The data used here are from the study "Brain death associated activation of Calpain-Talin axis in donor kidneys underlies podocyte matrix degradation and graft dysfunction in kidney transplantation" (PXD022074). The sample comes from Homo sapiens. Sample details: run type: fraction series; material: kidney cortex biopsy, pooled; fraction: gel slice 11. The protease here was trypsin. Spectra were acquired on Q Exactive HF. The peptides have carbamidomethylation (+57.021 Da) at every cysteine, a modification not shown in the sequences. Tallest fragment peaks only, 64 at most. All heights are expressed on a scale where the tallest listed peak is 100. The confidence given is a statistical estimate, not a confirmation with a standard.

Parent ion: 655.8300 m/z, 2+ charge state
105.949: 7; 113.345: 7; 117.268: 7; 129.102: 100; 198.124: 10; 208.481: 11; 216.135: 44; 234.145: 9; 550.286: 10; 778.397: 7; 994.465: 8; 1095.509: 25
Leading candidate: SKTSEDISQTSK
Estimated confidence: probable, 90%
Modifications: none
Theoretical neutral mass: 1309.6361 Da
Precursor mass error: +7.1 ppm
Bonds covered: 5 of 11
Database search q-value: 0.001
Source protein: Actin-binding LIM protein 3 (ABLIM3, O94929)
Residues: 459-470
Protein's organism: Homo sapiens
Observed mass: 1309.645 Da
Residues whose order the peaks leave open: S1-K2, S4-E5, D6-I7, S8-T10, S11-K12
Peak labels: 129.102 [y1-H2O], 198.124 [b2-H2O], 216.135 [b2], 234.145 [y2], 550.286 [y5], 778.397 [y7], 994.465 [y9], 1095.509 [y10]